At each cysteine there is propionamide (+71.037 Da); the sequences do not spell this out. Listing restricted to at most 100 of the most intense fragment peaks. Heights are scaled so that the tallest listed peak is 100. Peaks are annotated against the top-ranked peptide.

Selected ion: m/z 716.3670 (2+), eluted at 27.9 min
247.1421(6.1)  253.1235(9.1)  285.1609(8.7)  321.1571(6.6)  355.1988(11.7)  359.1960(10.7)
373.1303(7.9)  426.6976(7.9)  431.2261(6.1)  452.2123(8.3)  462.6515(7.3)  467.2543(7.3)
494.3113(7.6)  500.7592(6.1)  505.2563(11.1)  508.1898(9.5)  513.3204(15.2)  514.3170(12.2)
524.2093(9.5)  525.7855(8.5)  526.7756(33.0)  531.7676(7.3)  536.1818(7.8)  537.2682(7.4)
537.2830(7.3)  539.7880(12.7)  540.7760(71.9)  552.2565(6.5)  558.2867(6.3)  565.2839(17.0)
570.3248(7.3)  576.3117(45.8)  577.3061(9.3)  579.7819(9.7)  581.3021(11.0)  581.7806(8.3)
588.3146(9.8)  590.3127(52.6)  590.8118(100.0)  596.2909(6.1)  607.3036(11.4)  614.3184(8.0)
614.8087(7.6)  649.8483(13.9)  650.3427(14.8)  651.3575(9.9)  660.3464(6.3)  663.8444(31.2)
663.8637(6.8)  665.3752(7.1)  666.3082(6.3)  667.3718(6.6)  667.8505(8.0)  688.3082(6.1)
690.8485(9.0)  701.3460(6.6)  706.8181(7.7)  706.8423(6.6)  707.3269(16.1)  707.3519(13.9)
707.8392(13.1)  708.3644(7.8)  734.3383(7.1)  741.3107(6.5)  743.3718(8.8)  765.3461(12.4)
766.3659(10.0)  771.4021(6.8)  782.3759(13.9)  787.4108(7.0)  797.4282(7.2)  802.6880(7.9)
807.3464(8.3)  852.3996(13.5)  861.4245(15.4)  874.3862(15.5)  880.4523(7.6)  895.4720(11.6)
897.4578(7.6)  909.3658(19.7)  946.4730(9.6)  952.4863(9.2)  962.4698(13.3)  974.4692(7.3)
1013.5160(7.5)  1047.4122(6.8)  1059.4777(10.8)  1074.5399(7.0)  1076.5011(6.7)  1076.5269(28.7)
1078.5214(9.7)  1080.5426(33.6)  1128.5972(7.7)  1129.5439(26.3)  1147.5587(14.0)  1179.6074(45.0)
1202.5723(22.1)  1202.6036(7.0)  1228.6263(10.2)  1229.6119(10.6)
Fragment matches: 359.1960 (b3), 505.2563 (b10^2), 531.7676 (b11-18^2), 537.2682 (y6), 540.7760 (b11^2), 558.2867 (b5), 581.3021 (b12-18^2), 590.3127 (b12^2), 650.3427 (y7), 663.8444 (b13^2), 707.3519 (prec-18^2), 707.8392 (prec-17^2), 765.3461 (b7-17), 782.3759 (b7), 787.4108 (y8), 895.4720 (b8), 952.4863 (b9), 1080.5426 (b11), 1179.6074 (b12), 1202.5723 (y12)
Suggested sequence: TKEQASHLGGAVFS [99%]
Chemical formula: C62H98N18O21 | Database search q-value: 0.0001 | Measured neutral mass: 1430.719 Da | Residues the ladder does not order: T1-K2, Q4-A5

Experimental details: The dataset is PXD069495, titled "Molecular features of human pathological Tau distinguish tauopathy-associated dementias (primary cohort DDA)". Organism(s): Homo sapiens. Sample details: material: cerebral cortex; clinical group: Alzheimer disease; extract: sarkosyl-insoluble fraction. Proteolysis: trypsin. Acquisition instrument: timsTOF Pro.